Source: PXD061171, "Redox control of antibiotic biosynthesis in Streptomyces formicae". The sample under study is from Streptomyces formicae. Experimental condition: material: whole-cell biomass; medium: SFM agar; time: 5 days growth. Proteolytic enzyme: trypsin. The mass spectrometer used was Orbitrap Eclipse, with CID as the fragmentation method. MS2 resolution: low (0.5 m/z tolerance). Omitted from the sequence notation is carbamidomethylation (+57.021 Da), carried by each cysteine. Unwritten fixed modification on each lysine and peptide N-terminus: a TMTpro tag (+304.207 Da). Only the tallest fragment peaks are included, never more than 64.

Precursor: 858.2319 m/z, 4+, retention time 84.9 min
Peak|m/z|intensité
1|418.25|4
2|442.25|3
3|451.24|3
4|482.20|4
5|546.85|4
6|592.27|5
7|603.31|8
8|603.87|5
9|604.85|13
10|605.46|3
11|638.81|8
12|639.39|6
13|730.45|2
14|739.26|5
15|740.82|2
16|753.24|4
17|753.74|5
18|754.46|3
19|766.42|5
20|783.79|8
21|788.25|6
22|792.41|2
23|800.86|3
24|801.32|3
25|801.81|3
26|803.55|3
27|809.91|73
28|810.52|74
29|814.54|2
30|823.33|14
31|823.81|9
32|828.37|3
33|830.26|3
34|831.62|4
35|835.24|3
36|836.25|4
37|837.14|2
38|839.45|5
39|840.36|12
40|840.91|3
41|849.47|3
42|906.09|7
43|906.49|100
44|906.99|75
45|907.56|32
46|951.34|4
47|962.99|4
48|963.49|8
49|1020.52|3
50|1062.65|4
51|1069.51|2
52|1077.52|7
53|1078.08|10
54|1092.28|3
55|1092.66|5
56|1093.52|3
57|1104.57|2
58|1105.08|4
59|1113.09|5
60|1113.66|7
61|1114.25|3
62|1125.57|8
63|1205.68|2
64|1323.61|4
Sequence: ISGGSADAEIADNIPYANIEQLKK, probability 0.90
Modified residues: only the fixed ones
Chemical formula: C133[13C]21H252N32[15N]6O48
Mass error: +0.4 ppm
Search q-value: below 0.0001
Protein: ABC-type dipeptide transport system, periplasmic component (KY5_2634, A0A291Q7R3)
Order taken from the database: S2-A8, D12-I14, P15-K23
Ion assignments: 906.49: y10²⁺, 809.91: b14²⁺, 823.33: y16³⁺, 1078.08: y13²⁺, 603.31: b10²⁺, 638.81: b11²⁺, 963.49: b8, 1092.66: b9, 418.25: b1, 1093.52: b9 13C, 451.24: y1, 1205.68: b10